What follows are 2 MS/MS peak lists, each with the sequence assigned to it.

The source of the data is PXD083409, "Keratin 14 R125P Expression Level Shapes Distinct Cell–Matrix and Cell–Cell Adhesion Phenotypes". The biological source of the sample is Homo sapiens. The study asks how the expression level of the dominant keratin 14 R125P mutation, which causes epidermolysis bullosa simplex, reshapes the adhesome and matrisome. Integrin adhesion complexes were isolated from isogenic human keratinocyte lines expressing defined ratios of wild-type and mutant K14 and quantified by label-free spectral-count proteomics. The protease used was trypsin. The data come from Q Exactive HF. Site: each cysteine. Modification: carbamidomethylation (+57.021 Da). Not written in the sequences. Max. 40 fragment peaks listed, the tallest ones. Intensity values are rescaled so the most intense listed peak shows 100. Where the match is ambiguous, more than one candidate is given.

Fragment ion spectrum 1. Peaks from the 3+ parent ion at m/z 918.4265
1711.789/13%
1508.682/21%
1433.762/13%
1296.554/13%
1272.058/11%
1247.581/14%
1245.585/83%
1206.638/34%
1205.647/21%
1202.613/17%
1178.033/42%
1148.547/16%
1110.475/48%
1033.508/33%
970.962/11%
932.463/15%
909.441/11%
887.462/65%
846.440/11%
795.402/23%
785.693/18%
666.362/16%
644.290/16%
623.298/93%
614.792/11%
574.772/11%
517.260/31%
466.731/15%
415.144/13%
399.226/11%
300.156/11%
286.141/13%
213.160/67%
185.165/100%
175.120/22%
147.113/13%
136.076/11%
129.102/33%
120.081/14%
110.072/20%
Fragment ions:
m/z 175.120: y(1) +R
m/z 666.362: y(5)
m/z 795.402: y(6) +E
m/z 932.463: y(7) +H
m/z 466.731: y(7)^2
m/z 1033.508: y(8) +T
m/z 517.260: y(8)^2
m/z 1148.547: y(9) +N[+0.9840]
m/z 574.772: y(9)^2
m/z 1245.585: y(10) +P
m/z 623.298: y(10)^2
m/z 1711.789: y(14)
m/z 970.962: y(16)^2 +TK
m/z 1178.033: y(20)^2
m/z 213.160: b(2) +VL
m/z 399.226: b(4) +AD
m/z 1508.682: b(14)
m/z 614.792: b(12)-H2O^2
m/z 185.165: a(2)
m/z 300.156: internal LAD
m/z 415.144: internal DPSD
m/z 644.290: internal PSDDTK
m/z 110.072: imm. H
m/z 120.081: imm. F
m/z 136.076: imm. Y
Ranking:
1. VLADPSDDTKGFFDPN[+0.9840]THENLTYR | 0.90
Formula: C121H177N31O43 | Explained intensity: 68%

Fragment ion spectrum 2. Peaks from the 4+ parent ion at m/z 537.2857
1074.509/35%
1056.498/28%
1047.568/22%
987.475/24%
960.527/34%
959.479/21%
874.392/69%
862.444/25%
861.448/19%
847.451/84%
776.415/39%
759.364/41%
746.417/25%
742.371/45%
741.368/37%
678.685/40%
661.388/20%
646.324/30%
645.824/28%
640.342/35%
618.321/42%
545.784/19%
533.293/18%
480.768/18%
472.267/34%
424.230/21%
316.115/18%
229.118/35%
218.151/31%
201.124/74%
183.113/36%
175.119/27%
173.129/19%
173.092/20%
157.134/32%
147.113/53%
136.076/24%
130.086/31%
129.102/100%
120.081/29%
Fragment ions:
m/z 147.113: y(1) +K
m/z 218.151: y(2) +A
m/z 533.293: y(5) +DVT
m/z 661.388: y(6) +K
m/z 776.415: y(7) +D
m/z 847.451: y(8) +A
m/z 424.230: y(8)^2
m/z 960.527: y(9) +L
m/z 480.768: y(9)^2
m/z 1047.568: y(10) +S
m/z 229.118: b(2) +LD
m/z 129.102: y(1)-H2O
m/z 130.086: y(1)-NH3
m/z 201.124: a(2)
Ranking:
1. LDSVRLEGDLSLADKDVTAK via the M+1 peak | 0.90
Formula: C91H157N25O34 | Explained intensity: 42%